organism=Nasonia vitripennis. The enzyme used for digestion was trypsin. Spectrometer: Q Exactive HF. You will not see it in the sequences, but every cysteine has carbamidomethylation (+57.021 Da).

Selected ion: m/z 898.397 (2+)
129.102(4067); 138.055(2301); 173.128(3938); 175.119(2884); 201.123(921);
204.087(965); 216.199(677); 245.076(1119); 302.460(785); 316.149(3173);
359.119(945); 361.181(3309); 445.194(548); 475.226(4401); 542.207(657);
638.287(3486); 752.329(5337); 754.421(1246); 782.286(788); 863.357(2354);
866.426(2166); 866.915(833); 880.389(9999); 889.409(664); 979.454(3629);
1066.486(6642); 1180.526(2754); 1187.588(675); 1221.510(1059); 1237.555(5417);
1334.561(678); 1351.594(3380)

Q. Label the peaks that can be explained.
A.
880.389,y_7
1066.486,y_9
1237.555,y_11
752.329,y_6
475.226,y_4
173.128,a_2
979.454,y_8
638.287,y_5
1351.594,y_12
361.181,y_3
316.149,b_3
175.119,y_1
1180.526,y_10
863.357,y_7-NH3
245.076,DE internal
359.119,DEN internal
201.123,b_2
1334.561,y_12-NH3
542.207,b_5-NH3
445.194,b_4

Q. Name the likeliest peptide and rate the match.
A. SLDENGNSVQNYNGER
Match confidence: 99%
Runners-up: n/a

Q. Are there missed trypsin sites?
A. No missed sites.

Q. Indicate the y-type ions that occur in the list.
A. y1, y3, y4, y5, y6, y7, y8, y9, y10, y11 and y12.

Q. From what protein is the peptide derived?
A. Uncharacterized protein (A0A7M7LVB9), residues 507 to 522 (shared; other genes: 2).